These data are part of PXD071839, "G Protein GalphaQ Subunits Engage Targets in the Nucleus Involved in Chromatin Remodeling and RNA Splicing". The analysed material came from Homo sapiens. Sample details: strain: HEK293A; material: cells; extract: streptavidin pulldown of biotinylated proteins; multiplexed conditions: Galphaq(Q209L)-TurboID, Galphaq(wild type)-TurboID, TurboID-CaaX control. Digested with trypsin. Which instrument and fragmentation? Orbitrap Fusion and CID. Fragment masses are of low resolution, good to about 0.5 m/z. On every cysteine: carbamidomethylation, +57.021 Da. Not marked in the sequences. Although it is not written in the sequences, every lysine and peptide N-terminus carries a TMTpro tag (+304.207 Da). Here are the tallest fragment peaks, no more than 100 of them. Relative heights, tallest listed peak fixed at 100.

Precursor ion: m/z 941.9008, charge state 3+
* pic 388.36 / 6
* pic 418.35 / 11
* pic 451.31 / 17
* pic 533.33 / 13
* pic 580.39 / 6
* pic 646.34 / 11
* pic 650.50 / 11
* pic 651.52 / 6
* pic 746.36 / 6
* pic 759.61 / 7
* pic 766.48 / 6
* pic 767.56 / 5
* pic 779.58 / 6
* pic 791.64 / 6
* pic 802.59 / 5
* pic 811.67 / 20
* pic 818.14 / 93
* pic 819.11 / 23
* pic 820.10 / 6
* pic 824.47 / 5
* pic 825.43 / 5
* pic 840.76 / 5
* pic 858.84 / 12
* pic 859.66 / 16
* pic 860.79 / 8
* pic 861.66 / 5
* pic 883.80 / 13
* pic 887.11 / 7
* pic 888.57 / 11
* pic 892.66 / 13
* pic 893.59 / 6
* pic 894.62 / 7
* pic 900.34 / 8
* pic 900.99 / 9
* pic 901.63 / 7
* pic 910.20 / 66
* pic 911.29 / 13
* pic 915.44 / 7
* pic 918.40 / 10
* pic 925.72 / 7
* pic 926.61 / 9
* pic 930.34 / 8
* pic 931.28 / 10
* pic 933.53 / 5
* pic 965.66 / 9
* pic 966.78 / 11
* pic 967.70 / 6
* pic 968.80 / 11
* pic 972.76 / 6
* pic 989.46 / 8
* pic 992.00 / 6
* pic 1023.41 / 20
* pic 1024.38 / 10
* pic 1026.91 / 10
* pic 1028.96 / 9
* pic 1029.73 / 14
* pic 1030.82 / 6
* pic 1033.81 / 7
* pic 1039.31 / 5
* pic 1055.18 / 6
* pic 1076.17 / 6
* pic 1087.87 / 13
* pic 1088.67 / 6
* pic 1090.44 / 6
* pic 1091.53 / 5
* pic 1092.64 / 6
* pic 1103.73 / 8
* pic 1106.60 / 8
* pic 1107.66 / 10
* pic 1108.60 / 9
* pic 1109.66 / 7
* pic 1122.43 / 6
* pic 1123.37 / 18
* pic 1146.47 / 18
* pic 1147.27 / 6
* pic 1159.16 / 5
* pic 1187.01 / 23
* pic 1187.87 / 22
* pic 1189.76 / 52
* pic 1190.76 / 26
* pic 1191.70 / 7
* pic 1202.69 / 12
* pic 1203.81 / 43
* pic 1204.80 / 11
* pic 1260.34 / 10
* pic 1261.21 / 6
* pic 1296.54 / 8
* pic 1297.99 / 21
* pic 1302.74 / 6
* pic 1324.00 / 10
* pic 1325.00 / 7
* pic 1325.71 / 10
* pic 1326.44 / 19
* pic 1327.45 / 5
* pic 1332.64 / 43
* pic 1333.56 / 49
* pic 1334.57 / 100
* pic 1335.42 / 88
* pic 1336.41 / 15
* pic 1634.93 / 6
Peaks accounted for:
451.31 y1+ +K
650.50 y3+ +AQ
779.58 y4+ +E
892.66 y5+ +L
1092.64 y7+ +SI
1189.76 y8+ +P
811.67 y9++ +K
918.40 y11++ +NV
968.80 y12++ +T
1146.47 y15++ +IIE
1203.81 y16++ +D
418.35 b1+ +L
533.33 b2+ +D
759.61 b4+ +II
888.57 b5+ +E
989.46 b6+ +T
1103.73 b7+ +N
1202.69 b8+ +V
1634.93 b9+ +K
818.14 b9++
910.20 b11++ +PS
966.78 b12++ +I
1023.41 b13++ +L
1087.87 b14++ +E
1123.37 b15++ +A
646.34 b3+ or y12+++
651.52 y3+ isotope
893.59 y5+ isotope
1190.76 y8+ isotope
Candidates:
1. LDIIETNVKPSILEAQK: firm, 99%
Mods: only the fixed ones; Formula: C109[13C]21H222N24[15N]6O37; Intensity explained: 39%; Bonds covered: 15 of 16; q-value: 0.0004; From protein: Elongator complex protein 1 (ELP1, O95163); Order not fixed by the main ion series: none